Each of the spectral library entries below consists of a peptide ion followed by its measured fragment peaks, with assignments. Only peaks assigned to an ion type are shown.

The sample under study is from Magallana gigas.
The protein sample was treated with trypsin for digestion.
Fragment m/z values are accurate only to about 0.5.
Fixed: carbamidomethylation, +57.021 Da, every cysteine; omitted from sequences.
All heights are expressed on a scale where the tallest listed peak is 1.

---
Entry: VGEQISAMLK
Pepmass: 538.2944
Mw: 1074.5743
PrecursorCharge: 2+
peak_mz: [258.17, 260.23, 286.21, 391.31, 414.28, 460.19, 462.33, 463.44, 499.26, 509.21, 510.27, 527.26, 531.37, 549.27, 550.25, 596.25, 614.29, 662.38, 663.38, 685.32, 773.39, 790.42, 791.40, 816.34, 911.36, 919.43, 929.42, 930.37, 976.45, 977.44]
rel_int: [0.071, 0.133, 0.128, 0.184, 0.185, 0.243, 0.254, 0.058, 0.129, 0.093, 0.100, 0.289, 0.057, 1.000, 0.132, 0.089, 0.078, 0.790, 0.188, 0.100, 0.062, 0.517, 0.084, 0.128, 0.047, 0.150, 0.159, 0.047, 0.412, 0.087]
label: ["a3", "y2", "b3", "y3", "b4", "y8²⁺", "y4", "y4 13C", "a5", "b5-H2O", "b5-NH3", "b5", "y5-H2O", "y5", "y5 13C", "b6-H2O", "b6", "y6", "y6 13C", "b7", "y7-NH3", "y7", "y7 13C", "b8", "b9-H2O", "y8", "b9", "b9 13C", "y9", "y9 13C"]
Conf.: 99%

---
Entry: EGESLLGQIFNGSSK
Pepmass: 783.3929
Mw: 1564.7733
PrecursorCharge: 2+
peak_mz: [492.25, 498.26, 516.23, 611.32, 612.40, 629.36, 630.43, 639.29, 640.35, 668.37, 752.42, 753.44, 774.52, 880.47, 881.48, 909.48, 920.43, 921.43, 927.46, 928.43, 937.44, 938.46, 1050.54, 1051.57]
rel_int: [0.114, 0.138, 0.080, 0.190, 0.046, 0.133, 0.026, 0.367, 0.075, 0.069, 0.260, 0.073, 0.594, 0.103, 0.046, 0.116, 0.074, 0.027, 0.094, 0.057, 1.000, 0.300, 0.517, 0.190]
label: ["y5", "b5-H2O", "b5", "b6-H2O", "b6-H2O 13C", "b6", "b6 13C", "y6", "y6 13C", "b7-H2O", "y7", "y7 13C", "precursor-H2O²⁺", "y8", "y8 13C", "b9-H2O", "y9-NH3", "y9-NH3 13C", "b9", "b9 13C", "y9", "y9 13C", "y10", "y10 13C"]
Conf.: 99%

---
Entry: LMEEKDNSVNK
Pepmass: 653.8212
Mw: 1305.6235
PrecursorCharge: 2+
peak_mz: [217.16, 244.20, 245.20, 261.25, 447.36, 503.26, 522.91, 531.85, 544.38, 561.31, 562.38, 597.43, 631.44, 645.05, 676.44, 677.40, 746.42, 747.47, 787.40, 804.50, 805.53, 916.45, 933.45, 934.48, 1044.48, 1045.50, 1046.48, 1047.50, 1062.54, 1063.53, 1160.43, 1161.54]
rel_int: [0.045, 0.051, 0.085, 0.105, 0.046, 0.086, 0.495, 0.223, 0.049, 0.204, 0.066, 0.398, 0.099, 1.000, 0.233, 0.062, 0.142, 0.046, 0.046, 0.179, 0.068, 0.058, 0.215, 0.106, 0.063, 0.081, 0.120, 0.067, 0.259, 0.165, 0.094, 0.073]
label: ["a2", "y2-NH3", "b2", "y2", "y4", "b4", "y9-H2O²⁺", "y9²⁺", "y5-NH3", "y5", "y5 13C", "y10²⁺", "b5", "precursor-H2O²⁺", "y6", "y6 13C", "b6", "b6 13C", "y7-NH3", "y7", "y7 13C", "y8-NH3", "y8", "y8 13C", "y9-H2O", "y9-NH3", "b9", "b9 13C", "y9", "y9 13C", "b10", "b10 13C"]
Conf.: 99%

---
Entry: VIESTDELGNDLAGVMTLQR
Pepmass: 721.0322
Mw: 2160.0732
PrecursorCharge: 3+
peak_mz: [303.32, 416.30, 517.27, 518.38, 630.32, 638.05, 643.76, 648.34, 649.36, 679.23, 694.74, 707.67, 747.42, 757.23, 774.38, 775.34, 804.44, 805.42, 816.63, 823.10, 873.66, 875.49, 876.49, 887.46, 888.45, 910.63, 921.13, 930.06, 975.32, 1173.54, 1174.52, 1357.71, 1414.74, 1415.73]
rel_int: [0.059, 0.071, 0.227, 0.049, 0.057, 0.059, 0.129, 0.393, 0.132, 0.158, 0.138, 0.164, 0.056, 0.353, 0.067, 0.033, 0.354, 0.126, 0.045, 0.185, 0.166, 0.143, 0.051, 0.115, 0.051, 0.067, 0.255, 0.104, 1.000, 0.087, 0.063, 0.033, 0.065, 0.050]
label: ["y2", "y3", "y4", "y4 13C", "y5-H2O", "y12²⁺", "b12²⁺", "y5", "y5 13C", "b13²⁺", "y13²⁺", "b14²⁺", "y6", "b15²⁺", "b7", "b7 13C", "y7", "y7 13C", "y15²⁺", "b16²⁺", "b17²⁺", "y8", "y8 13C", "b8", "b8 13C", "y17²⁺", "b18-H2O²⁺", "b18²⁺", "y18²⁺", "b11", "b11 13C", "b13", "b14", "b14 13C"]
Conf.: 99%